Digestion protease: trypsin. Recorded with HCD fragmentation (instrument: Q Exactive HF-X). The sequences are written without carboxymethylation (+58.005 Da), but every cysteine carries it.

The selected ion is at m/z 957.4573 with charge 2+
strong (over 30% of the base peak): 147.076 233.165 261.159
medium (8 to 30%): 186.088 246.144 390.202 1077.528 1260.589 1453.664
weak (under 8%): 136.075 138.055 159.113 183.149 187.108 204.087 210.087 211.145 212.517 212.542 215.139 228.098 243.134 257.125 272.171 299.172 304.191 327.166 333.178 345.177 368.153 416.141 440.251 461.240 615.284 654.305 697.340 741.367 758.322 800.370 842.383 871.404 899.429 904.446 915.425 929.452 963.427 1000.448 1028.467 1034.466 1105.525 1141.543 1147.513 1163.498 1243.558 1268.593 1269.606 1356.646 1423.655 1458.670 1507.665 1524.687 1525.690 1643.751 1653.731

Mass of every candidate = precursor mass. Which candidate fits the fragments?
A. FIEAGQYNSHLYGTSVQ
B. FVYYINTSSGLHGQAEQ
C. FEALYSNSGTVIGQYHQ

A, FIEAGQYNSHLYGTSVQ.

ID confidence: 99%
Peak annotations: {"147.076": "y1", "246.144": "y2", "333.178": "y3", "654.305": "y6", "904.446": "y8", "1105.525": "y10", "1268.593": "y11", "1453.664": "y13", "1524.687": "y14", "1653.731": "y15", "261.159": "b2", "390.202": "b3", "461.240": "b4", "1147.513": "b10", "1260.589": "b11", "1423.655": "b12", "1507.665": "y14-NH3", "1243.558": "b11-NH3", "233.165": "a2", "159.113": "internal SV-CO", "186.088": "internal GQ", "187.108": "internal SV", "215.139": "internal IE-CO", "243.134": "internal IE", "257.125": "internal AGQ", "345.177": "internal GTSV", "136.075": "Imm-Y", "1269.606": "y11 isotope", "1525.690": "y14 isotope"}